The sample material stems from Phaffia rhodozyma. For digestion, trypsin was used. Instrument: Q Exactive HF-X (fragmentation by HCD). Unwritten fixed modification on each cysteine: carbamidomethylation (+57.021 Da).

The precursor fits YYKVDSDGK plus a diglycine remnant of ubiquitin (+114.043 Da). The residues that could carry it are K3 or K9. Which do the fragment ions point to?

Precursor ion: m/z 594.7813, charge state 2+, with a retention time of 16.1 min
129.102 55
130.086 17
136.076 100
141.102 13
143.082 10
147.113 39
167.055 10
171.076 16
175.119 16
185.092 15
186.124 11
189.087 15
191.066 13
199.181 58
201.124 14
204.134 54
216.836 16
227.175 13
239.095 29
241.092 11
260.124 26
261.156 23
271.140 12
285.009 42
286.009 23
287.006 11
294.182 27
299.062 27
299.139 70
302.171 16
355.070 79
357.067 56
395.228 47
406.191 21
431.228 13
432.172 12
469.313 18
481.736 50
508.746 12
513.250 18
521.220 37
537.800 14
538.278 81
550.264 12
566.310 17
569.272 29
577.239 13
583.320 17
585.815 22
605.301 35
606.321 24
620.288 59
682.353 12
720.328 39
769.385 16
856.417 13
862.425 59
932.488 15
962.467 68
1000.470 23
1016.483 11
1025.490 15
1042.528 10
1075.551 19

The site is K3: YYK(+114.04)VDSDGK. A fit to y1 at 147.113, y2 at 204.134 and y6 at 620.288 is obtained with K3 and not with K9.

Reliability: very high, 99%
Marked peaks: 129.10 (y1-H2O) | 130.09 (y1-NH3) | 136.08 (immonium Y) | 147.11 (y1) | 186.12 (y2-H2O) | 204.13 (y2) | 299.14 (a2) | 406.19 (y4) | 513.25 (y8^2) | 521.22 (y5) | 569.27 (b3) | 620.29 (y6) | 862.43 (y7) | 1025.49 (y8)